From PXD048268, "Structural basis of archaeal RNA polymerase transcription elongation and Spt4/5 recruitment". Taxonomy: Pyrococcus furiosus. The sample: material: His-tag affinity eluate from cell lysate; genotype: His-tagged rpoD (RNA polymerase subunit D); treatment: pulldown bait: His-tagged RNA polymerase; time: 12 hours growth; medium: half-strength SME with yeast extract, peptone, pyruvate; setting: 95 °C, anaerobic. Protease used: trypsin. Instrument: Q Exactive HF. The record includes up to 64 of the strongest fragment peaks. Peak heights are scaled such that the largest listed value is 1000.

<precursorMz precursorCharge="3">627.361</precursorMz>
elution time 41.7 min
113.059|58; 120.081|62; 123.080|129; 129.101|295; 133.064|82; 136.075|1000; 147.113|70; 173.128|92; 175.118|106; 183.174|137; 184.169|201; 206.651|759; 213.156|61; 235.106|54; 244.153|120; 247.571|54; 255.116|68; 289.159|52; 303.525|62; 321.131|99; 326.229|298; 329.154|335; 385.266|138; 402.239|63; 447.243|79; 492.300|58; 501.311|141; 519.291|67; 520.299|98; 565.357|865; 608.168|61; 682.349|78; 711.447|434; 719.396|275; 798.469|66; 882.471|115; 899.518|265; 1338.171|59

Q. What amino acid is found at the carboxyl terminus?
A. Arginine [R].

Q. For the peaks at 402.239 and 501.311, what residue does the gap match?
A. The match is valine (V): gap 99.072, residue mass 99.068.

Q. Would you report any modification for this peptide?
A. No, nothing to report.

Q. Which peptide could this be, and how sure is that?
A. SLKGVYAYVTSPLVLNR
Match probability: 0.99
Lower-ranked matches: -

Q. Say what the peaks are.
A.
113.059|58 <unassigned>; 120.081|62 <unassigned>; 123.080|129 <unassigned>; 129.101|295 <unassigned>; 133.064|82 <unassigned>; 136.075|1000 <imm. Y>; 147.113|70 <unassigned>; 173.128|92 <a2>; 175.118|106 <y1>; 183.174|137 <unassigned>; 184.169|201 <unassigned>; 206.651|759 <unassigned>; 213.156|61 <unassigned>; 235.106|54 <unassigned>; 244.153|120 <unassigned>; 247.571|54 <unassigned>; 255.116|68 <unassigned>; 289.159|52 <y2>; 303.525|62 <unassigned>; 321.131|99 <unassigned>; 326.229|298 <unassigned>; 329.154|335 <unassigned>; 385.266|138 <unassigned>; 402.239|63 <y3>; 447.243|79 <unassigned>; 492.300|58 <unassigned>; 501.311|141 <y4>; 519.291|67 <unassigned>; 520.299|98 <unassigned>; 565.357|865 <unassigned>; 608.168|61 <unassigned>; 682.349|78 <unassigned>; 711.447|434 <y6>; 719.396|275 <b7>; 798.469|66 <y7>; 882.471|115 <b8>; 899.518|265 <y8>; 1338.171|59 <unassigned>